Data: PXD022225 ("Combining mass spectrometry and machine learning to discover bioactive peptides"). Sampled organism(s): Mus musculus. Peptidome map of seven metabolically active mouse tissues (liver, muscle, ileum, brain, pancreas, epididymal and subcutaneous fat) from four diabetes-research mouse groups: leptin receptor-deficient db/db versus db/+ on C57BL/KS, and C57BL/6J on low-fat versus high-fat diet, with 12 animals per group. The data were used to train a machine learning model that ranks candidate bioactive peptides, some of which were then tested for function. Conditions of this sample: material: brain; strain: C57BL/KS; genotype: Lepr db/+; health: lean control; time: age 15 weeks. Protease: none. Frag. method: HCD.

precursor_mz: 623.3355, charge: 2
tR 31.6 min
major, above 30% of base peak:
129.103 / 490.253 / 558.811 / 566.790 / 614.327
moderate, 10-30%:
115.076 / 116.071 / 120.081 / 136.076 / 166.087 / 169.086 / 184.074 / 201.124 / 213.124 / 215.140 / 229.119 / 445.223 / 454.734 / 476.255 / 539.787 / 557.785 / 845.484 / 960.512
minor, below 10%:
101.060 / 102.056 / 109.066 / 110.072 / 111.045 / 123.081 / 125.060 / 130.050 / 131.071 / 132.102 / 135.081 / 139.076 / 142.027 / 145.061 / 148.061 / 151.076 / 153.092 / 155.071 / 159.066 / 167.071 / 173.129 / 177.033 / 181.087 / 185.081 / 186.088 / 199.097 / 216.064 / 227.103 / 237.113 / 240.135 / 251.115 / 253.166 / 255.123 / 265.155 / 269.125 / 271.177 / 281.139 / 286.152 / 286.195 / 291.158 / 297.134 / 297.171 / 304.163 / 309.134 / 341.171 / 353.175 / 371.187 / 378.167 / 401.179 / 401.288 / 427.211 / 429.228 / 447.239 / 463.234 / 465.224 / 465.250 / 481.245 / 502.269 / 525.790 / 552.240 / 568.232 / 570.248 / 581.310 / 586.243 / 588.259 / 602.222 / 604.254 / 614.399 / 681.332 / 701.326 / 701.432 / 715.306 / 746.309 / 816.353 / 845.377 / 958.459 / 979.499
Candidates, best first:
#1 ERDGSSGGVIRL (very high)
Precursor mass error: +7.3 ppm
Intensity explained: 20%
Cleavages seen: 9 of 11
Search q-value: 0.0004
Stretches of unproven order: G4-S5
Matched peaks: 132.102 y1; 401.288 y3; 614.399 y6; 701.432 y7; 845.484 y9; 960.512 y10; 558.811 y11^2; 286.152 b2; 401.179 b3; 746.309 b8; 845.377 b9; 958.459 b10; 557.785 b11^2; 271.177 y2-NH3; 269.125 b2-NH3; 102.056 a1; 614.327 parent-H2O^2